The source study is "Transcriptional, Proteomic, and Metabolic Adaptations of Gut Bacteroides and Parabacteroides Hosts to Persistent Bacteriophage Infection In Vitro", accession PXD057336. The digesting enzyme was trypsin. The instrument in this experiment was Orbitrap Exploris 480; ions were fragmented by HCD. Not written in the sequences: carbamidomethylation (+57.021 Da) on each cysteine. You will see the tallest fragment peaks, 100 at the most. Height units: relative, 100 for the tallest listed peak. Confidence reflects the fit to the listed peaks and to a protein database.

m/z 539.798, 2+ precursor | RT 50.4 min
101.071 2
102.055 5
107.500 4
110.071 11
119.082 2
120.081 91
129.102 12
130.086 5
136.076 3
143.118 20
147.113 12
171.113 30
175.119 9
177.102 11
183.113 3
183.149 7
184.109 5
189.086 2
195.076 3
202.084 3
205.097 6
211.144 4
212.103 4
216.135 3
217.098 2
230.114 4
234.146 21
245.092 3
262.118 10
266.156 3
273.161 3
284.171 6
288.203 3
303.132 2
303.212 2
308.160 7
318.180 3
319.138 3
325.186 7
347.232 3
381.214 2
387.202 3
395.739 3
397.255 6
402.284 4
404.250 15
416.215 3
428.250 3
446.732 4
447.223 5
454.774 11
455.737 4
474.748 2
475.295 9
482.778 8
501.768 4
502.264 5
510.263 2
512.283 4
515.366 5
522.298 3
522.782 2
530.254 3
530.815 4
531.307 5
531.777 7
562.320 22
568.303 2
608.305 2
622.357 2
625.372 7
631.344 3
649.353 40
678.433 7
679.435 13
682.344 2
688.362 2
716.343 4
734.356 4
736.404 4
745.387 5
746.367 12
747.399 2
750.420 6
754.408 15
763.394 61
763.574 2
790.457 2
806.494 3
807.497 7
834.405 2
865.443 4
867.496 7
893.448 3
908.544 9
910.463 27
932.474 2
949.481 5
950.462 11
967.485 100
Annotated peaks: imm E 102.055 | imm H 110.071 | y1-H2O 129.102 | y1-NH3 130.086 | y1 147.113 | a2 184.109 | b2-NH3 195.076 | b2 212.103 | y2 284.171 | b3-NH3 308.160 | b3 325.186 | y3 397.255 | y8^2 482.778 | y4 512.283 | y5 625.372 | b6 682.344 | y6-H2O 736.404 | y6 754.408 | y7 867.496 | b8 932.474
Interpretation: NPIEIDIHK - strong
PTMs: none; Molecular formula: C48H79N13O15; Theoretical neutral mass: 1077.5819 Da; Explained intensity: 15%; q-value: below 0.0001; Order not shown by the fragments: none
Apparently also in the isolation window: IGFNSSAGISK/2 at m/z 540.79, with b2 171.113 | y2 234.146 | b3 318.180 | y3 347.232 | y4 404.250 | y6 562.320 | y7 649.353 | y8 763.394 | y9 910.463 | y10 967.485